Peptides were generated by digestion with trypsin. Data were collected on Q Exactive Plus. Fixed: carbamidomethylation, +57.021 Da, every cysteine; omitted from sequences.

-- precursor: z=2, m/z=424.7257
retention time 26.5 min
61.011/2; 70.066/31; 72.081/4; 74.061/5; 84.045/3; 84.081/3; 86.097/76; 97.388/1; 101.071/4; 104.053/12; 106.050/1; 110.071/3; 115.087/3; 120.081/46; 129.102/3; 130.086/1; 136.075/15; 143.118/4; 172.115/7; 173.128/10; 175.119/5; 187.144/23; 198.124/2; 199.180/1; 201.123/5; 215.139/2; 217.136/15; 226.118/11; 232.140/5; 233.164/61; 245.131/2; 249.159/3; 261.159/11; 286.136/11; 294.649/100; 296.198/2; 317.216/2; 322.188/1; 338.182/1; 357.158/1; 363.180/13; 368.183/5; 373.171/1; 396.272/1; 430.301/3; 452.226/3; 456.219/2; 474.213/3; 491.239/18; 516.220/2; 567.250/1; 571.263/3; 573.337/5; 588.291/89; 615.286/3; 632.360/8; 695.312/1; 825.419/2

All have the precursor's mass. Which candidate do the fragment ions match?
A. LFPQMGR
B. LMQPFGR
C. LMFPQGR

Candidate A. The b and y ion matches total 8 for A, 4 for B and 4 for C.

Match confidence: firm
Interpreted peaks:
y5++: 294.649
y5: 588.291
L/I immonium: 86.097
a2: 233.164
F immonium: 120.081
P immonium: 70.066
y4: 491.239
y3: 363.180
M immonium: 104.053
y5-NH3++: 286.136
b2: 261.159
internal PQ: 226.118
y6++: 368.183
y1: 175.119
y2: 232.140
Q immonium: 101.071
Q-NH3 immonium: 84.045
y5-NH3: 571.263
y4-NH3: 474.213
internal PQ-CO: 198.124
internal PQM: 357.158